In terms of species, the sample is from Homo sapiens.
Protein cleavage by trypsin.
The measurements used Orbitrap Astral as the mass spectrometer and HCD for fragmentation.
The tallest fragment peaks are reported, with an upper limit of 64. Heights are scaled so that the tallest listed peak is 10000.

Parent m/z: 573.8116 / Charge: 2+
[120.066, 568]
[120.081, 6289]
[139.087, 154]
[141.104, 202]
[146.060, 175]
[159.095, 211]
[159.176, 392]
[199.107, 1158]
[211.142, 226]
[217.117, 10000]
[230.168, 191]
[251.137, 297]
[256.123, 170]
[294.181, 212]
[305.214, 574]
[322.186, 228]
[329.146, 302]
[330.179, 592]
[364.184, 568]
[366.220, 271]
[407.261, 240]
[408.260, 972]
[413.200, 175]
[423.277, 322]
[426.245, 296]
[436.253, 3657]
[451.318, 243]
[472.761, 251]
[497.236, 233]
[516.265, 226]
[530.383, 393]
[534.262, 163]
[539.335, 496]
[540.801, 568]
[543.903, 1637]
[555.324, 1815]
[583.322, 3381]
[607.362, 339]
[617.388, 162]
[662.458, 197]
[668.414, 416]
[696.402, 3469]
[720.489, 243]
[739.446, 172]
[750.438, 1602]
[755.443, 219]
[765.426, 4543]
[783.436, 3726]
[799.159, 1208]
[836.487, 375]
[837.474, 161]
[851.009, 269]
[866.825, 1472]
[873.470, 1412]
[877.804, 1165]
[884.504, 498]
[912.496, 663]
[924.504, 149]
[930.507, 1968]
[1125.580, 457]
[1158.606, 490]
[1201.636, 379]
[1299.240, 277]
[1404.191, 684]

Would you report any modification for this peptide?
Yes, the peptide has a TMTpro tag on the N-terminus.

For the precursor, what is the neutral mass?
1145.609 Da; that is (m/z − 1.00728) times 2.

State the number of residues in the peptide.
7 residues in total.

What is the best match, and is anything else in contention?
[TMTpro]-MFLSFPT
Confidence: very high, 98%

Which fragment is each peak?
y1: 120.066
immonium F: 120.081
y2-18: 199.107
y2: 217.117
cleaved tag: 305.214
y3: 364.184
a1: 408.260
b1: 436.253
a2: 555.324
b2: 583.322
a3: 668.414
b3: 696.402
a4: 755.443
b4-18: 765.426
b4: 783.436
b5-18: 912.496
b5: 930.507

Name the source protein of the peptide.
Hemoglobin subunit alpha (HBA1, P69905), residues 33 to 39 (not unique: other genes encoding it, 1).